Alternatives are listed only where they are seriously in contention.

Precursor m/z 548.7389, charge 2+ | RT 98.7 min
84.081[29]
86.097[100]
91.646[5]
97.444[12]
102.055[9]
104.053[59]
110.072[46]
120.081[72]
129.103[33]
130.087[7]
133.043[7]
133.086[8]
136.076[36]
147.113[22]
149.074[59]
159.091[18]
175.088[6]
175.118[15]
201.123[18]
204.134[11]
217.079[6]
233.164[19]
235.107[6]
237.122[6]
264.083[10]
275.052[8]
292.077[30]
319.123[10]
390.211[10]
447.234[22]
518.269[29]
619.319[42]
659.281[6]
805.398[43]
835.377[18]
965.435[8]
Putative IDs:
- MC[+57.0215]WTAGWGK (0.99)
Modified residues: carbamidomethylation on C2 | Calculated mass: 1095.4630 Da | Precursor mass error: +0.2 ppm | Bonds covered: 8 of 8 | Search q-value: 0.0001 | Observed mass: 1095.463 Da | Stretches of unproven order: none
Peak annotations: 147.113 y(1) +K | 204.134 y(2) +G | 390.211 y(3) +W | 447.234 y(4) +G | 518.269 y(5) +A | 619.319 y(6) +T | 805.398 y(7) +W | 965.435 y(8) +C[+57.0215] | 292.077 b(2) +MC[+57.0215] | 129.103 y(1)-H2O | 130.087 y(1)-NH3 | 264.083 a(2) | 84.081 immonium K-NH3 | 104.053 immonium M | 133.043 immonium C(cam) | 159.091 immonium W

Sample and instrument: Enzyme: trypsin. The mass spectrometer used for acquisition was Q Exactive Plus.